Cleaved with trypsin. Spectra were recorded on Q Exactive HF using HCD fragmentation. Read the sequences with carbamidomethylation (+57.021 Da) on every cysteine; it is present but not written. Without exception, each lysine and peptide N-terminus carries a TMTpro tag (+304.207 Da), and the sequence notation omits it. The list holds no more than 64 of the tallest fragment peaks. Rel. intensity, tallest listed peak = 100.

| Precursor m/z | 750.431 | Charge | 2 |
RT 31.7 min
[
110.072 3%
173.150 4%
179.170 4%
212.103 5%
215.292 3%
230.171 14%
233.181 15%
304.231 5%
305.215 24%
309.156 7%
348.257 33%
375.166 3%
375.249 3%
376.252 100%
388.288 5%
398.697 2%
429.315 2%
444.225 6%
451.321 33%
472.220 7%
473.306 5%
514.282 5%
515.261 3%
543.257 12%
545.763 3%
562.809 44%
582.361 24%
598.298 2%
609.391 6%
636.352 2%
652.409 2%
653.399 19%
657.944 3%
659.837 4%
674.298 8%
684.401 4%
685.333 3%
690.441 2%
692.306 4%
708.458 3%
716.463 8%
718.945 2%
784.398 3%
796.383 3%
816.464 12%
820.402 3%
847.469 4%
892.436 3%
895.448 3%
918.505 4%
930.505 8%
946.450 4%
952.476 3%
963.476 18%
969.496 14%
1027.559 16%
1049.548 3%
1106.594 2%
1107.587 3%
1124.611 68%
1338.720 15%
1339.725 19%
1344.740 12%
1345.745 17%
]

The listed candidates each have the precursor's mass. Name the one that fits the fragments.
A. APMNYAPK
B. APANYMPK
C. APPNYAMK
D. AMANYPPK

Answer: C

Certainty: secure, 99%
Fragment annotation: 451.321 = y1 +K, 582.361 = y2 +M, 653.399 = y3 +A, 816.464 = y4 +Y, 930.505 = y5 +N, 1027.559 = y6 +P, 514.282 = y6 2+, 1124.611 = y7 +P, 562.809 = y7 2+, 376.252 = b1 +A, 473.306 = b2 +P, 684.401 = b4 +PN, 847.469 = b5 +Y, 918.505 = b6 +A, 1049.548 = b7 +M, 1107.587 = y7-NH3, 348.257 = a1, 212.103 = internal PN, 309.156 = internal PPN, 375.166 = internal PNY, 472.220 = internal PPNY, 543.257 = internal PPNYA, 674.298 = internal PPNYAM, 305.215 = whole tag